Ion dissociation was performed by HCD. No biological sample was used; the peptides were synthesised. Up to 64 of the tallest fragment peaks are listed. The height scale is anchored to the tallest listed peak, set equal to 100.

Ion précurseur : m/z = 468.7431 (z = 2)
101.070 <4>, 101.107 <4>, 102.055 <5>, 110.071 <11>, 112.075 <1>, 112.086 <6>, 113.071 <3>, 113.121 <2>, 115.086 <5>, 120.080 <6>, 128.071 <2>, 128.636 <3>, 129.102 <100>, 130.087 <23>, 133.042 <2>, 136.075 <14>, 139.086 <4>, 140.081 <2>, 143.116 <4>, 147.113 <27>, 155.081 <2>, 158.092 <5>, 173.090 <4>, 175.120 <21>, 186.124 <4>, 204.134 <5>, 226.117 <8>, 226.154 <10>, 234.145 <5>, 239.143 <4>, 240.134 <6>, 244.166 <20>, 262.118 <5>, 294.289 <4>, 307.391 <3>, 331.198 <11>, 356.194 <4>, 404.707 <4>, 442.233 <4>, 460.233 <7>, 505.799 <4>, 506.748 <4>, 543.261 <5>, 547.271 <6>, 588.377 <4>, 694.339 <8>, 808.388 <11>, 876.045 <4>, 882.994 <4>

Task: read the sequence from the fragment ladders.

With a charge of 2+, the precursor at m/z 468.7431 amounts to 935.472 Da as a neutral molecule.

y series, C-terminal residue first, counted from water plus a proton (19.018):
y1 147.113: +128.095 = K
y2 244.166: +97.053 = P
y3 331.198: +87.032 = S
y4 460.233: +129.035 = E
y5 547.271: +87.038 = S
y6 694.339: +147.068 = F
y7 808.388: +114.049 = N
From the last y ion up to MH+: 128.09 = K

Record: peptide KNFSESPK, matched; mass 935.471 Da, calculated.

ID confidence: 99%
Assigned peaks: 101.107 = a1 | 102.055 = imm E | 120.080 = imm F | 129.102 = y1-H2O | 130.087 = y1-NH3 | 147.113 = y1 | 226.117 = b2-NH3 | 226.154 = y2-H2O | 244.166 = y2 | 331.198 = y3 | 442.233 = y4-H2O | 460.233 = y4 | 547.271 = y5 | 694.339 = y6 | 808.388 = y7